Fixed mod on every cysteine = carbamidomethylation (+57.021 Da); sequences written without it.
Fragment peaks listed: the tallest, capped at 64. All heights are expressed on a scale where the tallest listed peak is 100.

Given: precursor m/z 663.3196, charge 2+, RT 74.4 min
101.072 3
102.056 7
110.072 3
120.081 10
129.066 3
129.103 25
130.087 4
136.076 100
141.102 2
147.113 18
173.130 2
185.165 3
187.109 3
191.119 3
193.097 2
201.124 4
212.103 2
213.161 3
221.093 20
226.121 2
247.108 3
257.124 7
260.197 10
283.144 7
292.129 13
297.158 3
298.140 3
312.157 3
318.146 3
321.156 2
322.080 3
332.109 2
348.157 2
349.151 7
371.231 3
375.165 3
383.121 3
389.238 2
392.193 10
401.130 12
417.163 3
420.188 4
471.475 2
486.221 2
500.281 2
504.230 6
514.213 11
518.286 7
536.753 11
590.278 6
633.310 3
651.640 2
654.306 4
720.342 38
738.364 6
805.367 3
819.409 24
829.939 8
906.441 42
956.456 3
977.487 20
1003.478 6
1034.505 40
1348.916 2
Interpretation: GAYGASVSDEELK [secure, 99%]
Modifications: none | Elemental formula: C56H88N14O23 | Theoretical neutral mass: 1324.6147 Da | Share of listed intensity explained: 74% | Residues the ladder does not order: G1-A2
Assignments:
y(1): 147.113
y(2): 260.197
y(3): 389.238
y(4): 518.286
y(5): 633.310
y(6): 720.342
y(7): 819.409
y(8): 906.441
y(9): 977.487
y(10): 1034.505
b(2): 129.066
b(3): 292.129
b(4): 349.151
b(5): 420.188
y(1)-H2O: 129.103
y(1)-NH3: 130.087
y(3)-H2O: 371.231
y(11)-H2O++: 590.278
a(2): 101.072
a(4): 321.156
a(5): 392.193
parent-H2O++: 654.306
SV internal: 187.109
YG-CO internal: 193.097
YG internal: 221.093
SDE internal: 332.109
imm E: 102.056
imm Y: 136.076

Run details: Taxon: Homo sapiens. Fragmentation method: HCD.